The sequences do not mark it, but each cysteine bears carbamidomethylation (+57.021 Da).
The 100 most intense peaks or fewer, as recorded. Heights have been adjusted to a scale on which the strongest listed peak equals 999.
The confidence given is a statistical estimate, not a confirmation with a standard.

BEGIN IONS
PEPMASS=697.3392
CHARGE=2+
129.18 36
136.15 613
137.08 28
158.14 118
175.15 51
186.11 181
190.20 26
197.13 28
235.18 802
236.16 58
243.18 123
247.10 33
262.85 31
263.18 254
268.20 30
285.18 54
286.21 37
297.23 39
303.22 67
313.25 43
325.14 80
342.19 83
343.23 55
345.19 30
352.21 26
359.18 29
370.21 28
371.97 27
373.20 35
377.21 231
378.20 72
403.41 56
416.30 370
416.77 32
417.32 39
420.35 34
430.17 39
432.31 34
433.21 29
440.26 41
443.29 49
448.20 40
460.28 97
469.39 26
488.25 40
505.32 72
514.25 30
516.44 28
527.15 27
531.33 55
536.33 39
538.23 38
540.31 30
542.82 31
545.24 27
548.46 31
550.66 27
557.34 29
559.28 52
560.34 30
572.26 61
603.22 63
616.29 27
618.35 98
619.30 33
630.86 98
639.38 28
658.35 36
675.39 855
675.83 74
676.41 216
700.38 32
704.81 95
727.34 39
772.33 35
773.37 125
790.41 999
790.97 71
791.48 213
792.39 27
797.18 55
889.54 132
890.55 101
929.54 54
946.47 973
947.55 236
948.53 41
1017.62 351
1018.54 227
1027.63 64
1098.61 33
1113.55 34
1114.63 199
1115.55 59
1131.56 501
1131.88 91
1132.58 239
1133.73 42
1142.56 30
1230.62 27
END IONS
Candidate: YVNAGVDGSDIQR
How sure: confident
Competing matches: nothing close
Molecular formula: C58H92N18O22 | Calculated mass: 1392.6634 Da | Share of listed intensity explained: 64% | Observed mass: 1392.664 Da
Annotated peaks:
mz,ion
790.41,y7
946.47,y9
675.39,y6
235.18,a2
1131.56,y11
416.30,y3
1017.62,y10
263.18,b2
947.55,y9 isotope
377.21,b3
1018.54,y10 isotope
1114.63,y11-NH3
889.54,y8
773.37,y7-NH3
158.14,y1-NH3
618.35,y5
378.20,b3 isotope
505.32,b5
303.22,y2
1115.55,y11-NH3 isotope
531.33,y4
929.54,y9-NH3
285.18,y2-H2O
175.15,y1
488.25,b5-NH3
448.20,b4
430.17,b4-H2O
658.35,y6-NH3
772.33,y7-H2O
1113.55,y11-H2O
420.35,a4
619.30,y5 isotope
514.25,y4-NH3
359.18,b3-H2O
1230.62,y12

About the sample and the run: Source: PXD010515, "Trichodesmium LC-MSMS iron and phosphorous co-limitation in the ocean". Organism of origin: Trichodesmium erythraeum IMS101. Proteolytic enzyme: trypsin. The instrument used was Orbitrap Fusion. Low-resolution MS/MS; allow 0.5 m/z on fragment masses.